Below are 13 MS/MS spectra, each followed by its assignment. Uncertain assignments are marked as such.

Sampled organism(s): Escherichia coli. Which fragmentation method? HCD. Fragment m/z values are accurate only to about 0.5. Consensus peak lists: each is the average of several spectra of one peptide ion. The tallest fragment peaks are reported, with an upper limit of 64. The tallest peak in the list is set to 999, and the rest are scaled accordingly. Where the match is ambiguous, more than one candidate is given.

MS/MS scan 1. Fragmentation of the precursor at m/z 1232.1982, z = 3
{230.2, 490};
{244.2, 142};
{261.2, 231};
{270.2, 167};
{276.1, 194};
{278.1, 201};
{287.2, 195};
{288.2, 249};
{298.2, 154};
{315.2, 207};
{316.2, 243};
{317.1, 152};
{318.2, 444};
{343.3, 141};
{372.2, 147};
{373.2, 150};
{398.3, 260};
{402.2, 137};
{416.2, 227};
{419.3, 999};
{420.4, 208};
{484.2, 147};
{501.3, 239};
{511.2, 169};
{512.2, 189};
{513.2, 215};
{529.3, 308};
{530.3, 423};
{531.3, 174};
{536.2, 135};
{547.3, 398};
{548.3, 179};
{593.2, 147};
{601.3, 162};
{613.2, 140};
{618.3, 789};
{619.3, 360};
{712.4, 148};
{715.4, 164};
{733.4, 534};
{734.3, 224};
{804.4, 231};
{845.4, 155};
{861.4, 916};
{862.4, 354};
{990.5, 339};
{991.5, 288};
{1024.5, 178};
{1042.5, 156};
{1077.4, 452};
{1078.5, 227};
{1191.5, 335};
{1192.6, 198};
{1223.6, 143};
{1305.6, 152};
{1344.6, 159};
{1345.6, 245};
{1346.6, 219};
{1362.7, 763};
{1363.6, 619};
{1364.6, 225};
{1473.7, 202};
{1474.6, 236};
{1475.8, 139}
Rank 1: GETQINSDLTGYGQWEYN(deam)FQGNNSEGADAQTGNK - 55%; alternatively GETQINSDLTGYGQWEYNFQGNN(deam)SEGADAQTGNK - 25%; alternatively GETQINSDLTGYGQWEYNFQGN(deam)NSEGADAQTGNK - 20%
Same sequence; the site is what is uncertain.
Peak annotations for the first candidate: 244.2 = y2-NH3, 261.2 = y2, 270.2 = b3-H2O, 288.2 = b3, 318.2 = y3, 398.3 = b4-H2O, 402.2 = y4-NH3, 416.2 = b4, 419.3 = y4, 420.4 = y4 M+1, 501.3 = a5, 511.2 = b5-H2O, 512.2 = b5-NH3, 529.3 = b5, 530.3 = y5-NH3 or b10++, 547.3 = y5, 548.3 = y5 M+1, 601.3 = y6-NH3, 618.3 = y6, 619.3 = y6 M+1, 712.4 = b7-H2O, 715.4 = y7-H2O, 733.4 = y7, 734.3 = y7 M+1, 804.4 = y8, 845.4 = b8, 861.4 = y9, 862.4 = y9 M+1, 990.5 = y10, 1042.5 = b10-NH3, 1077.4 = y11, 1078.5 = y11 M+1, 1191.5 = y12, 1192.6 = y12 M+1, 1305.6 = y13, 1345.6 = y14-NH3, 1346.6 = y14-NH3 M+1, 1362.7 = y14, 1363.6 = y14 M+1, 1473.7 = y15-NH3

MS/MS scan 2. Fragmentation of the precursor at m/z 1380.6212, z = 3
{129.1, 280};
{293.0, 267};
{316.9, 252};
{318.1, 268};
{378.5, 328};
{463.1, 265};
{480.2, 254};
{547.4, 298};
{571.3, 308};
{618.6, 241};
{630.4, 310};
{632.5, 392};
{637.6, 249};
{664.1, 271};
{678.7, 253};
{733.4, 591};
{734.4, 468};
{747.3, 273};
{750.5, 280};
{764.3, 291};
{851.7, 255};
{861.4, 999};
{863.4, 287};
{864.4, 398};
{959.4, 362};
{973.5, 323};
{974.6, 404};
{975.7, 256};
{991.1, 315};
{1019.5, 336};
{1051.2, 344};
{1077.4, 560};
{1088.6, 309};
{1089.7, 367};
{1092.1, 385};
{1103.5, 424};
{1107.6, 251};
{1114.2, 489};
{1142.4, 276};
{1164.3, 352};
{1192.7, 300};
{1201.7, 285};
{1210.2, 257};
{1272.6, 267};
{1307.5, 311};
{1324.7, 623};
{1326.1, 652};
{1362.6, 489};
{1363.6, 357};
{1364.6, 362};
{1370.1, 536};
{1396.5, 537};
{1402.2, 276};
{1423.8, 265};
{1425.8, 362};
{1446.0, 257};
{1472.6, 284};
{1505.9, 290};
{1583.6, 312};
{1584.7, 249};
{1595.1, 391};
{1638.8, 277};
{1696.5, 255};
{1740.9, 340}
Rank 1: LGFKGETQINSDLTGYGQWEYNFQGNN(deam)SEGADAQTGNK - 55%; alternatively LGFKGETQIN(deam)SDLTGYGQWEYNFQGNNSEGADAQTGNK - 15%; alternatively LGFKGETQINSDLTGYGQWEYN(deam)FQGNNSEGADAQTGNK - 10%; alternatively LGFKGETQINSDLTGYGQWEYNFQGN(deam)NSEGADAQTGNK - 10%
Same sequence; the site is what is uncertain.
Peak annotations for the first candidate: 129.1 = y1-H2O, 316.9 = b6++, 318.1 = y3 or b3, 547.4 = y5, 632.5 = b6, 733.4 = y7 or b7, 861.4 = y9 or b8, 863.4 = b16++, 974.6 = b9, 975.7 = b9 M+1, 1077.4 = y11, 1088.6 = b10, 1192.7 = y12, 1272.6 = b12-H2O, 1363.6 = y14, 1364.6 = y14 M+1, 1425.8 = y26++, 1583.6 = y29++, 1638.8 = y16

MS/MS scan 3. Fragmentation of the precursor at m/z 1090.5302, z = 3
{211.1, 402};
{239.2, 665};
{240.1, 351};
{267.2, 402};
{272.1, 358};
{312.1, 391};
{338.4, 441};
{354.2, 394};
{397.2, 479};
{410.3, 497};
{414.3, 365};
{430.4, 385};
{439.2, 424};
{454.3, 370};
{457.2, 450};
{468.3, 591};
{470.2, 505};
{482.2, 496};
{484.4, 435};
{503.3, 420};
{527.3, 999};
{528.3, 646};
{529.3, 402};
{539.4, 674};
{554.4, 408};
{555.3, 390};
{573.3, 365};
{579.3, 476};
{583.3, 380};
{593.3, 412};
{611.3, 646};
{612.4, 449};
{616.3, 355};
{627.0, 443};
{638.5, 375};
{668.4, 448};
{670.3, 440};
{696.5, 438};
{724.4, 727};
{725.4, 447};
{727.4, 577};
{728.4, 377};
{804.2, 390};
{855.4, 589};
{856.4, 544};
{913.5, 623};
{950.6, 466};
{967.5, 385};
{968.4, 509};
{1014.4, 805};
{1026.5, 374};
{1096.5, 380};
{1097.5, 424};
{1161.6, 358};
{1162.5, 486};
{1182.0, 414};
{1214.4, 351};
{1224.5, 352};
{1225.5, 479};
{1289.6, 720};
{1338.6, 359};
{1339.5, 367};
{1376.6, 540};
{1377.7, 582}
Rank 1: EAEGSHIMLGAQN(deam)VDLNLSGAFTGETSAAML(+6)K - 75%; alternatively EAEGSHIMLGAQNVDLN(deam)LSGAFTGETSAAML(+6)K - 25%
Same sequence; the site is what is uncertain.
Peak annotations for the first candidate: 312.1 = b3-H2O, 397.2 = y3, 468.3 = y4, 539.4 = y5, 611.3 = b6, 670.3 = b13++, 727.4 = y7, 855.4 = b8, 856.4 = y8, 913.5 = y9, 968.4 = b9, 1014.4 = y10, 1096.5 = b11, 1161.6 = y11, 1224.5 = b12, 1289.6 = y13, 1339.5 = b13, 1376.6 = y14, 1377.7 = y14 M+1

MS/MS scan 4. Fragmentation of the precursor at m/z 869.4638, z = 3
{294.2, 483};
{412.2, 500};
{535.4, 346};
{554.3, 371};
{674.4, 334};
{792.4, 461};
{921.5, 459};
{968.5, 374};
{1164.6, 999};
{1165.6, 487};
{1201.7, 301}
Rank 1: ATLKPEGQAALDQLYSQL(+6)SNLDPK - 60%
Peak annotations: 792.4 = y7

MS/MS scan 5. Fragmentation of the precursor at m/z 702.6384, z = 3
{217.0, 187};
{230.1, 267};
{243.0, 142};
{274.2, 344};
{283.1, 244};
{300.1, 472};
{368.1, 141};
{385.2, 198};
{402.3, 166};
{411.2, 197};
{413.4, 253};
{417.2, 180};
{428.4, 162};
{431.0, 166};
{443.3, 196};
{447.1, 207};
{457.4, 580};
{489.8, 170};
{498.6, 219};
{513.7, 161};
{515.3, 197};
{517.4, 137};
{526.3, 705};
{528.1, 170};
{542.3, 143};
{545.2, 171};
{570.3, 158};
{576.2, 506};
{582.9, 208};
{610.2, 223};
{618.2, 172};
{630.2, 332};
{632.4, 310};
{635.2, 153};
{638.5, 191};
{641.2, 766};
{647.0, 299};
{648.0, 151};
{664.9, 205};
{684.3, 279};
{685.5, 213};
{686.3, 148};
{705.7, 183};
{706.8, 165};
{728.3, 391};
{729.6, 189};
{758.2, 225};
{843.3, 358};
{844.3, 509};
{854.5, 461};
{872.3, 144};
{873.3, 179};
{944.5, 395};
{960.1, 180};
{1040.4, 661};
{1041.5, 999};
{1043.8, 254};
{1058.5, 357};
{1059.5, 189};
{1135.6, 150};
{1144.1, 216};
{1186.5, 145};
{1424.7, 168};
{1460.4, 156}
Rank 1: QGNLYAGDTQNTN(deam)SDSYTR - 99%
Mods: deamidation on N13
Monoisotopic mass: 2104.8934 Da
Explained intensity: 29%
Backbone bonds with an ion: 9 of 18
Peak annotations: 283.1 = b3-NH3, 300.1 = b3, 385.2 = a4, 526.3 = y4, 576.2 = b5, 632.4 = b12++, 641.2 = y5, 728.3 = y6, 843.3 = y7, 944.5 = y8, 1058.5 = y9, 1059.5 = y9 M+1, 1186.5 = y10

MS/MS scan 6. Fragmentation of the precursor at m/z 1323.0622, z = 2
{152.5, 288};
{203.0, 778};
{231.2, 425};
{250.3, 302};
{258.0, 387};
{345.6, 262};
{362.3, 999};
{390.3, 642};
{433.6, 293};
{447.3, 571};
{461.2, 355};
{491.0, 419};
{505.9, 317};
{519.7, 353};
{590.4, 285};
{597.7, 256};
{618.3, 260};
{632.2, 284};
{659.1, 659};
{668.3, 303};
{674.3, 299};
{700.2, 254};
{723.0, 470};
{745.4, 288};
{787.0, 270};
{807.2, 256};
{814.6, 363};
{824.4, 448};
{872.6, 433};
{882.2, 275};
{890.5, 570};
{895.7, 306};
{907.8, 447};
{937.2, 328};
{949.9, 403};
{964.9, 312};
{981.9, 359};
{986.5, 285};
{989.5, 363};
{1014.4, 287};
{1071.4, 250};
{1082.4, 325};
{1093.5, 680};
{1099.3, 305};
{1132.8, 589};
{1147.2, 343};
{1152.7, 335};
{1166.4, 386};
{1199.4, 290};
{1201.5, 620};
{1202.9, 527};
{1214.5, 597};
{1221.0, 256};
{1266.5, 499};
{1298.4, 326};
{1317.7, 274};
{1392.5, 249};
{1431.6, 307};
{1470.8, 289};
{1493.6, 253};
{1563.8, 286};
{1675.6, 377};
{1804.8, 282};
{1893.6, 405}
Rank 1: MVMVSEFFNEDDPDFDHSLDQK - 90%
Mods: none
Monoisotopic mass: 2644.1098 Da
Explained intensity: 28%
Backbone bonds with an ion: 10 of 21
Peak annotations: 203.0 = a2, 231.2 = b2, 362.3 = b3, 390.3 = y3, 461.2 = b4, 590.4 = y5, 659.1 = y11++, 824.4 = b7, 989.5 = y8, 1201.5 = y10, 1214.5 = b10, 1431.6 = y12, 1804.8 = y15-NH3

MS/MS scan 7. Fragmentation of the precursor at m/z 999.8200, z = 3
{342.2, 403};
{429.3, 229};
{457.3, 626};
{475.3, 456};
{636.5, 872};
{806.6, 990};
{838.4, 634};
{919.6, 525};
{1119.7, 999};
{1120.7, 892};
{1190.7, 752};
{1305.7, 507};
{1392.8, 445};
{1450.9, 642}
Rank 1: GMNTAVGDEGGYAPN(deam)LGSN(deam)AEAL(+6)AVIAEAVK - 40%; alternatively GMN(deam)TAVGDEGGYAPNLGSN(deam)AEAL(+6)AVIAEAVK - 20%
Same sequence; the site is what is uncertain.
Peak annotations for the first candidate: 429.3 = y4-NH3, 457.3 = b5-H2O, 475.3 = b5, 919.6 = y9, 1119.7 = y11, 1120.7 = y11 M+1, 1190.7 = y12, 1305.7 = y13, 1392.8 = y14

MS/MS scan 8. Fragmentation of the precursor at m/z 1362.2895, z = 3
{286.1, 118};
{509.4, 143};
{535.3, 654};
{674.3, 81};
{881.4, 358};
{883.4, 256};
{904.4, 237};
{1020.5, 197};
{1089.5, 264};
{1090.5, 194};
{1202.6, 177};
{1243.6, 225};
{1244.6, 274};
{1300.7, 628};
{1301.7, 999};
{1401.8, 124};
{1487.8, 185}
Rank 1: APMMQTEDGQIEESYSISAGLDFPSVGPQHAYLN(deam)STGR - 60%
Peak annotations: 535.3 = y5, 904.4 = b8, 1089.5 = b10, 1090.5 = b10 M+1, 1202.6 = b11, 1244.6 = y11, 1300.7 = y36-H2O+++ or y36-NH3+++, 1301.7 = y12, 1487.8 = y14

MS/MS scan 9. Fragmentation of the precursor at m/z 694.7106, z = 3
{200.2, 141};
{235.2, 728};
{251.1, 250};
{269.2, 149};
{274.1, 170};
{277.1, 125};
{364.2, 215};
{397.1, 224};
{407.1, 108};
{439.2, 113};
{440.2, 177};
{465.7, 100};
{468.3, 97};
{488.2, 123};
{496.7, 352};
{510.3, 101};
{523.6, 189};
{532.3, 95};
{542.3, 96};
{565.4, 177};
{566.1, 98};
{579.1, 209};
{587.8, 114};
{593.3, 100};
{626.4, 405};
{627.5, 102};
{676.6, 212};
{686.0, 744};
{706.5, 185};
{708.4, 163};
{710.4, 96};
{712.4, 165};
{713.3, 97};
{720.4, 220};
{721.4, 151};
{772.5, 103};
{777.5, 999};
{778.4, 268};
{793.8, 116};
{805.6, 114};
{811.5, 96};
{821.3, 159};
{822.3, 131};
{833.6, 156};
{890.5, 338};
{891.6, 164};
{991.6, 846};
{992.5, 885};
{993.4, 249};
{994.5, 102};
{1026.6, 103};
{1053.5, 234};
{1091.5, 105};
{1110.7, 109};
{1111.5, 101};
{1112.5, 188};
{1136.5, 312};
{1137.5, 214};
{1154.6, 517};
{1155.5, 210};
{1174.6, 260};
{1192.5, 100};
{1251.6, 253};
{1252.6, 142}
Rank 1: LHIGDGLDNGVTIGPL(+6)IDEK - 99%
Mods: a heavy SILAC label on L16
Monoisotopic mass: 2081.1100 Da
Explained intensity: 41%
Backbone bonds with an ion: 11 of 19
Peak annotations: 251.1 = b2, 364.2 = b3, 468.3 = b9++, 496.7 = b10++, 587.8 = b12-H2O++, 593.3 = b6, 706.5 = b7, 720.4 = y6, 777.5 = y7, 778.4 = y7 M+1, 821.3 = b8, 890.5 = y8, 891.6 = y8 M+1, 991.6 = y9, 992.5 = b10, 993.4 = b10 M+1, 1091.5 = b11, 1174.6 = b12-H2O, 1192.5 = b12

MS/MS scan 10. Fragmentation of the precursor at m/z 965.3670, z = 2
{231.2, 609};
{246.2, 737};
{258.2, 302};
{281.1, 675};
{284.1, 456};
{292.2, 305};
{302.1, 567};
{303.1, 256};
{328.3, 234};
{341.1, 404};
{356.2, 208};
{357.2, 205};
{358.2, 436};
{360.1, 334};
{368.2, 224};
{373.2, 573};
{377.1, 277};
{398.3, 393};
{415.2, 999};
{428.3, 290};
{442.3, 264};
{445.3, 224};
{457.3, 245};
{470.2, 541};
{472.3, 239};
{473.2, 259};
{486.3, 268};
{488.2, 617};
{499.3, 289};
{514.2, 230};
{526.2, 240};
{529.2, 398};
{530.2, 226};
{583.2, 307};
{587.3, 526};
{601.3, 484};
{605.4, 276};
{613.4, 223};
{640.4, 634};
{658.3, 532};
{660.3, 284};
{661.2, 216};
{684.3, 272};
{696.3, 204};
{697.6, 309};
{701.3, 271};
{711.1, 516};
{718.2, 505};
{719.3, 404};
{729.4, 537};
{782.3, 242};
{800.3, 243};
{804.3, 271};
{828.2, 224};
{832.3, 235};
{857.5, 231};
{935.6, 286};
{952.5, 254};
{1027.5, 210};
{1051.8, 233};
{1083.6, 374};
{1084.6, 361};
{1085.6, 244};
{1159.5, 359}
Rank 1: N(deam)DAADLGAAGGMGGMGGMGGMM - 99%
Mods: deamidation on N1
Monoisotopic mass: 1928.7195 Da
Explained intensity: 40%
Backbone bonds with an ion: 15 of 21
Peak annotations: 231.2 = b2, 281.1 = y2, 284.1 = b3-H2O, 302.1 = b3, 356.2 = b4-NH3, 373.2 = b4, 377.1 = y4-H2O, 470.2 = b5-H2O, 488.2 = b5, 526.2 = y5, 583.2 = y6, 601.3 = b6, 640.4 = y7, 658.3 = b7, 701.3 = a8, 729.4 = b8, 782.3 = b9-H2O, 800.3 = b9, 828.2 = y9, 857.5 = b10, 1027.5 = b12-H2O, 1159.5 = b14

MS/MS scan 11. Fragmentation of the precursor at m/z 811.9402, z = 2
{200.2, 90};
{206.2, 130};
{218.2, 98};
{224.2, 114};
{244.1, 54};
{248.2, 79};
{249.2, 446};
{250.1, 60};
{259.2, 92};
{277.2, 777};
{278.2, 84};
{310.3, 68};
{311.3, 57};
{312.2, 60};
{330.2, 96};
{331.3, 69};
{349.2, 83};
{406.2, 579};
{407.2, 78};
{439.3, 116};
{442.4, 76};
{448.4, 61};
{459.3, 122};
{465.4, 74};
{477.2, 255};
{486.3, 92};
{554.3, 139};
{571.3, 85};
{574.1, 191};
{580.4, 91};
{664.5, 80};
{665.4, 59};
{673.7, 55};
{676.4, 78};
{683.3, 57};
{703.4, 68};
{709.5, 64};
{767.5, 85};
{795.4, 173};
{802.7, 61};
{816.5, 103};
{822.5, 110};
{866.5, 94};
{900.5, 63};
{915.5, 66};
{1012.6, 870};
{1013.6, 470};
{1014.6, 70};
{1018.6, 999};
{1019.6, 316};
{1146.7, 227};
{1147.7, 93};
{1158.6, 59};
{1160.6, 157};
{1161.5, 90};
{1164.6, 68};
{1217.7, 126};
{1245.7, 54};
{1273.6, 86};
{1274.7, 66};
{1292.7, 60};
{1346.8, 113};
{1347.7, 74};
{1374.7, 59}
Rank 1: FEEAKPVLEDQL(+6)AK - 99%
Mods: a heavy SILAC label on L12
Monoisotopic mass: 1621.8659 Da
Explained intensity: 54%
Backbone bonds with an ion: 9 of 13
Peak annotations: 200.2 = y2-H2O, 218.2 = y2, 249.2 = a2, 259.2 = b2-H2O, 277.2 = b2, 406.2 = b3, 407.2 = b3 M+1, 448.4 = y4-NH3, 459.3 = b4-H2O, 465.4 = y4, 477.2 = b4, 574.1 = y10++, 580.4 = y5, 703.4 = b12++, 709.5 = y6, 822.5 = y7, 1018.6 = y9, 1019.6 = y9 M+1, 1146.7 = y10, 1147.7 = y10 M+1, 1158.6 = b10, 1217.7 = y11, 1346.8 = y12, 1347.7 = y12 M+1

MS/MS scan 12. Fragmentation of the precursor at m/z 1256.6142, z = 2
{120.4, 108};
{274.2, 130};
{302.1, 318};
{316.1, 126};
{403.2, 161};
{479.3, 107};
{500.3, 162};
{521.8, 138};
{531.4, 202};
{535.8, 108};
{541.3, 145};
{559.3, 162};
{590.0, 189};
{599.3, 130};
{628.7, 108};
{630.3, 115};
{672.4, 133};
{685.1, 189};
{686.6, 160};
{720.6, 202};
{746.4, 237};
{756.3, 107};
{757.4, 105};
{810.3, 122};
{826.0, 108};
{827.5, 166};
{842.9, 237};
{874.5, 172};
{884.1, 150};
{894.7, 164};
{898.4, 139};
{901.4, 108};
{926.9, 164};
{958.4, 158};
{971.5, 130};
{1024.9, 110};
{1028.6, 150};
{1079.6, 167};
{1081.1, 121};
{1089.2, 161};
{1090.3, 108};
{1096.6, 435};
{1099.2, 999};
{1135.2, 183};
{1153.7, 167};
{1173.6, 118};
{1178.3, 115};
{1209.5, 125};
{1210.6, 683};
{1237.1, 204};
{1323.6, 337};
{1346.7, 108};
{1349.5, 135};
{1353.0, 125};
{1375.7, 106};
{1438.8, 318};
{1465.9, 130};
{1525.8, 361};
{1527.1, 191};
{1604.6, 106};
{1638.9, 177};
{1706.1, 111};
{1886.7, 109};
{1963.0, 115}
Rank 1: DTVPGFTGVISDLGGPTANMYMLR - 90%
Mods: none
Monoisotopic mass: 2511.2138 Da
Explained intensity: 38%
Backbone bonds with an ion: 9 of 23
Peak annotations: 316.1 = b3, 599.3 = b6-H2O, 827.5 = y6, 874.5 = b9, 898.4 = y7 or y17++, 1079.6 = y9-NH3, 1096.6 = y9, 1099.2 = y21++, 1153.7 = y10, 1210.6 = y11, 1323.6 = y12, 1438.8 = y13, 1525.8 = y14, 1638.9 = y15

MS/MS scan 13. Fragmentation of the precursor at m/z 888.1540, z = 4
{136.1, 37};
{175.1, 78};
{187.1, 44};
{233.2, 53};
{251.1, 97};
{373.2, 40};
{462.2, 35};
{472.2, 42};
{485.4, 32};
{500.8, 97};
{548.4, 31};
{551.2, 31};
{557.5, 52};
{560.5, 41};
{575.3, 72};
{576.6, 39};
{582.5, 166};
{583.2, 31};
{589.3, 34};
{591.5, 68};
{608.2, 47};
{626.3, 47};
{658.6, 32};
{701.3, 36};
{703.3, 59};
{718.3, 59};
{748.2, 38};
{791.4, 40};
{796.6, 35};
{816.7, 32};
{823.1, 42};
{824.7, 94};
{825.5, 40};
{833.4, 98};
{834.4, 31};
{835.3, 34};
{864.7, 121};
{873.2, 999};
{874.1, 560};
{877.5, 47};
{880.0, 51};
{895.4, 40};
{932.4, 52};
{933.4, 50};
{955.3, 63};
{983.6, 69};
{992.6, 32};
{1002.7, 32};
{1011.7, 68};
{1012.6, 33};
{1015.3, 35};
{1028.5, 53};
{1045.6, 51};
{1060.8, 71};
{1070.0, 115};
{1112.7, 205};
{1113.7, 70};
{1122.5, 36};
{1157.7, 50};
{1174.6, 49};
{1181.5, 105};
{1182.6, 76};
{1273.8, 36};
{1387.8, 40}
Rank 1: LFN(deam)HLENNQSQSN(deam)GGYPPYNVELVDENHYR - 60%; alternatively LFNHLENN(deam)QSQSN(deam)GGYPPYNVELVDENHYR - 10%; alternatively LFNHLEN(deam)NQSQSN(deam)GGYPPYNVELVDENHYR - 10%; alternatively LFN(deam)HLENNQSQSNGGYPPYN(deam)VELVDENHYR - 5%
Same sequence; the site is what is uncertain.
Peak annotations for the first candidate: 136.1 = immonium Y, 175.1 = y1, 233.2 = a2, 589.3 = y4, 626.3 = b5, 701.3 = y5-NH3, 718.3 = y5, 824.7 = y13++, 833.4 = y6, 834.4 = y6 M+1, 873.2 = y14++, 932.4 = y7, 1011.7 = y17++, 1028.5 = y8-NH3, 1045.6 = y8, 1112.7 = y19++, 1174.6 = y9, 1181.5 = b10-NH3, 1182.6 = b10-NH3 M+1, 1387.8 = y11